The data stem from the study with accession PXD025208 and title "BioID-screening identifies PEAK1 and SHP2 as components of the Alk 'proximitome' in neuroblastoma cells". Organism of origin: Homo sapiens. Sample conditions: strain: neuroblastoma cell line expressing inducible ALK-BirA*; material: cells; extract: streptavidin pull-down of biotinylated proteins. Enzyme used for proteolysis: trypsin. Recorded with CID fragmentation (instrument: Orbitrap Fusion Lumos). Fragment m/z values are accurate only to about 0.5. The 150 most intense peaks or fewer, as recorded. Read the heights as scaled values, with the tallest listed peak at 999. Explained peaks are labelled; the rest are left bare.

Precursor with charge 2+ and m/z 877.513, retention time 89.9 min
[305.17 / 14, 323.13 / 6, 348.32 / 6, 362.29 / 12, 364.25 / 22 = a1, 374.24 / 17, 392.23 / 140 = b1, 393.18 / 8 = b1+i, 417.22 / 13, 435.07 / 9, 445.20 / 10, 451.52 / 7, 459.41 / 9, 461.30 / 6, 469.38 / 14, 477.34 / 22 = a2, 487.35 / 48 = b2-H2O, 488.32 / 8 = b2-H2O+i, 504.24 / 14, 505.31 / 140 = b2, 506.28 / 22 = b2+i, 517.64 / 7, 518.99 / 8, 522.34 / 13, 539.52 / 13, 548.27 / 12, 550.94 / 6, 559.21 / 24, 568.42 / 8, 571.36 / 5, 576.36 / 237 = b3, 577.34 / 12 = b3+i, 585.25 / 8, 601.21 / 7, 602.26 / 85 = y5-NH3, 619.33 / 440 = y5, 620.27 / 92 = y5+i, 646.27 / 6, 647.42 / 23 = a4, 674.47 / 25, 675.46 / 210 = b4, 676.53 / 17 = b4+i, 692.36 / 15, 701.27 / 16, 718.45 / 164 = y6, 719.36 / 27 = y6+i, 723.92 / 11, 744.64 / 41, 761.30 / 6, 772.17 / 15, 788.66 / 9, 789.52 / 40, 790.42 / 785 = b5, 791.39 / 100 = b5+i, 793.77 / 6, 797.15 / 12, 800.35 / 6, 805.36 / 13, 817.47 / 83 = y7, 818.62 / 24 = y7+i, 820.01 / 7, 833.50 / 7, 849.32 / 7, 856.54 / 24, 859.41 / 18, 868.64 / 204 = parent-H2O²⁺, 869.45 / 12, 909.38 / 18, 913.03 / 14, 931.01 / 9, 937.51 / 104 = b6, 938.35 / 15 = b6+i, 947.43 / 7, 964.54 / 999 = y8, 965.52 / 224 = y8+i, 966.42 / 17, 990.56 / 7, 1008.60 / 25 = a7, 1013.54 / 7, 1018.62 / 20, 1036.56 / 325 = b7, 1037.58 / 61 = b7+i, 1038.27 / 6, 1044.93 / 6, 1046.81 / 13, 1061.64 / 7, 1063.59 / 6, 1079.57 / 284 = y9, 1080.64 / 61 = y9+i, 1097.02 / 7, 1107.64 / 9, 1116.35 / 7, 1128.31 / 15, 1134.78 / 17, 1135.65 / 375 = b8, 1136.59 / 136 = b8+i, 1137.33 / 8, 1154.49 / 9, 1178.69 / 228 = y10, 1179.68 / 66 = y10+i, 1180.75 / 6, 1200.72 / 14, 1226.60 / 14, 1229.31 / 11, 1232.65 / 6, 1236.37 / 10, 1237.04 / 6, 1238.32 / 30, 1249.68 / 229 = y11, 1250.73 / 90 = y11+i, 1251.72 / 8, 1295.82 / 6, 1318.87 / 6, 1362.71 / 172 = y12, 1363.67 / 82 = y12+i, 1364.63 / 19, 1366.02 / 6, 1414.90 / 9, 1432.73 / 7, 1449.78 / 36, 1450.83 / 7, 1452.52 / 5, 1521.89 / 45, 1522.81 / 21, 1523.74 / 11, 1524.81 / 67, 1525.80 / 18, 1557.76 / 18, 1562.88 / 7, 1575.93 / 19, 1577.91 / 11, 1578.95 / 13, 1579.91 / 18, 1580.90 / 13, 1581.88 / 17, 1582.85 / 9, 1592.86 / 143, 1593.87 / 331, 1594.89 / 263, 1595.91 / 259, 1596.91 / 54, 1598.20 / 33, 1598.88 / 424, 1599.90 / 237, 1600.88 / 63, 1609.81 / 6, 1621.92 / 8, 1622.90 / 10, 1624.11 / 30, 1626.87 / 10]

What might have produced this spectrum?
  (tmtpro)-SLAVDFVVPSLFR, very strong, 99%

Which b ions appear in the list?
b1, b2, b3, b4, b5, b6, b7 and b8.

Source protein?
ALK tyrosine kinase receptor (ALK, Q9UM73), residues 53 to 65.